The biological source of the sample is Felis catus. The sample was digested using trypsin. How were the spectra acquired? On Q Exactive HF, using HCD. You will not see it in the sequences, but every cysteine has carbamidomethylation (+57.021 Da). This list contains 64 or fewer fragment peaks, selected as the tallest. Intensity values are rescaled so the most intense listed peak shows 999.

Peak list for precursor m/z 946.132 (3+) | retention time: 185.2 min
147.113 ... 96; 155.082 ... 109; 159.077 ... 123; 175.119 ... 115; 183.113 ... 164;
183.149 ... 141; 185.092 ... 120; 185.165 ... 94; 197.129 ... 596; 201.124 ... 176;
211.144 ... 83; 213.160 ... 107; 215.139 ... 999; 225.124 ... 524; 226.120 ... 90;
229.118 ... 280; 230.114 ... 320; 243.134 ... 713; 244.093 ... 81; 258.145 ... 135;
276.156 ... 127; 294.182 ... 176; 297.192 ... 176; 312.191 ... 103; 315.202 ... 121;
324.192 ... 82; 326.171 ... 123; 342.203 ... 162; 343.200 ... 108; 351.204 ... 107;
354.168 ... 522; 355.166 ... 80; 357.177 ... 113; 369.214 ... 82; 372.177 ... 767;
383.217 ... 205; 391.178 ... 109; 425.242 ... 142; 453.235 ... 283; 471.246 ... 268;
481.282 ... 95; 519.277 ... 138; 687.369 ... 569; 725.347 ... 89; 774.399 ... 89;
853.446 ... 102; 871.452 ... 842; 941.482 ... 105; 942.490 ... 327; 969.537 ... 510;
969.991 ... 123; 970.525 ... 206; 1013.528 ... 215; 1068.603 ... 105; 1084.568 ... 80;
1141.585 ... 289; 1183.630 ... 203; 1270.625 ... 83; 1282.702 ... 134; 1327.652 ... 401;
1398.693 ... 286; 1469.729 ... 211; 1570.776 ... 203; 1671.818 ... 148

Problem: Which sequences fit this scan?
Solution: EIEVLENAGPLTTAAGEGAAAPSPAKDEK - 90%

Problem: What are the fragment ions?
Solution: 215.139 a(2) | 871.452 y(8) | 372.177 b(3) | 243.134 b(2) | 687.369 y(6) | 225.124 b(2)-H2O | 354.168 b(3)-H2O | 1327.652 y(14) | 942.490 y(9) | 1141.585 y(12) | 1398.693 y(15) | 453.235 b(4)-H2O | 229.118 internal-EV | 471.246 b(4) | 1013.528 y(10) | 1469.729 y(16) | 1570.776 y(17) | 294.182 internal-PLT-H2O | 297.192 internal-PAK | 201.124 internal-EV-CO | 342.203 internal-IEV | 1671.818 y(18) | 183.149 internal-PL-CO | 519.277 y(4) | 258.145 y(2)-H2O | 276.156 y(2) | 969.991 y(21) 2+ | 185.092 internal-PS | 357.177 internal-LEN | 155.082 internal-GP | 213.160 internal-VL | 941.482 y(20) 2+ | 312.191 internal-PLT | 853.446 y(8)-H2O | 147.113 y(1) | 185.165 internal-VL-CO | 226.120 internal-AGP | 774.399 y(7) | 211.144 internal-PL | 1270.625 y(13) | 324.192 internal-IEV-H2O | 369.214 internal-GPLT | 244.093 internal-EN | 1084.568 y(11)

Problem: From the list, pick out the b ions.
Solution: b2, b3 and b4.

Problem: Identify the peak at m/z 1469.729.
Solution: That's y(16) at m/z 1469.729, in other words the last 16 residues (AAGEGAAAPSPAKDEK), charge 1+.

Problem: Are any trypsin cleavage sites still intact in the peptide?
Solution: 1 in total, after K26.

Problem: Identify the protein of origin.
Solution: Paralemmin-1 (PALM, A0ABI8A3Z7), residues 133 to 161.